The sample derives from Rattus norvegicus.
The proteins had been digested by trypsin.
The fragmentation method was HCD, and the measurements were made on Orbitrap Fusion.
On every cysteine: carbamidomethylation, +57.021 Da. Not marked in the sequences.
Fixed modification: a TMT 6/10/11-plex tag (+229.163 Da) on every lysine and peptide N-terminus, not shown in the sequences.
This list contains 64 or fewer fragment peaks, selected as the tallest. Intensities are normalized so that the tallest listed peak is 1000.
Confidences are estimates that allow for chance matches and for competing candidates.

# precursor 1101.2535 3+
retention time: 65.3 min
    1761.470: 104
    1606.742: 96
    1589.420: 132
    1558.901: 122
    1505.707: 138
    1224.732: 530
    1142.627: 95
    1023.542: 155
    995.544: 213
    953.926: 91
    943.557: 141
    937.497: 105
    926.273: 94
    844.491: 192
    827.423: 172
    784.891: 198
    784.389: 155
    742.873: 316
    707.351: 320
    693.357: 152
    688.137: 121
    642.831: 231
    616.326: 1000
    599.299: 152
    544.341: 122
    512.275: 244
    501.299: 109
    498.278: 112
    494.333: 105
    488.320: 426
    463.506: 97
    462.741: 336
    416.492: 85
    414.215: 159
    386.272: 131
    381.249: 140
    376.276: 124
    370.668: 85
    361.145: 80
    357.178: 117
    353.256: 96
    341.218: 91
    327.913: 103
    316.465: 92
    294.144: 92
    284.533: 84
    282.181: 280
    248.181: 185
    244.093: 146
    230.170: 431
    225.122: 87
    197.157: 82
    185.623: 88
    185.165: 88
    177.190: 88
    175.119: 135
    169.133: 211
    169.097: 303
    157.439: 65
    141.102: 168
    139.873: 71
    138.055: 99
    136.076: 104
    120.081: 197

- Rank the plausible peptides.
  1) RDDPNPVFNEAM[Oxidation]IFSVPAIVLQDLSLR, 99%

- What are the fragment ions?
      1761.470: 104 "n/a"
    1606.742: 96 "n/a"
    1589.420: 132 "n/a"
    1558.901: 122 "n/a"
    1505.707: 138 "n/a"
    1224.732: 530 "y11"
    1142.627: 95 "n/a"
    1023.542: 155 "b7"
    995.544: 213 "a7"
    953.926: 91 "n/a"
    943.557: 141 "y8"
    937.497: 105 "n/a"
    926.273: 94 "n/a"
    844.491: 192 "y7"
    827.423: 172 "b5"
    784.891: 198 "n/a"
    784.389: 155 "n/a"
    742.873: 316 "b11++"
    707.351: 320 "b10++"
    693.357: 152 "n/a"
    688.137: 121 "n/a"
    642.831: 231 "b9++"
    616.326: 1000 "b3"
    599.299: 152 "b3-NH3"
    544.341: 122 "n/a"
    512.275: 244 "b7++"
    501.299: 109 "b2"
    498.278: 112 "n/a"
    494.333: 105 "PAIVL internal"
    488.320: 426 "y4"
    463.506: 97 "n/a"
    462.741: 336 "b6++"
    416.492: 85 "n/a"
    414.215: 159 "b5++"
    386.272: 131 "b1"
    381.249: 140 "VPAI internal"
    376.276: 124 "n/a"
    370.668: 85 "n/a"
    361.145: 80 "n/a"
    357.178: 117 "LQD internal"
    353.256: 96 "n/a"
    341.218: 91 "VLQ internal"
    327.913: 103 "n/a"
    316.465: 92 "n/a"
    294.144: 92 "n/a"
    284.533: 84 "n/a"
    282.181: 280 "PAI internal"
    248.181: 185 "n/a"
    244.093: 146 "NE internal"
    230.170: 431 "whole tag"
    225.122: 87 "n/a"
    197.157: 82 "n/a"
    185.623: 88 "n/a"
    185.165: 88 "n/a"
    177.190: 88 "n/a"
    175.119: 135 "y1"
    169.133: 211 "n/a"
    169.097: 303 "PA internal"
    157.439: 65 "n/a"
    141.102: 168 "PA-CO internal"
    139.873: 71 "n/a"
    138.055: 99 "n/a"
    136.076: 104 "n/a"
    120.081: 197 "immonium F"

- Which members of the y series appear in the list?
  y1, y4, y7, y8 and y11.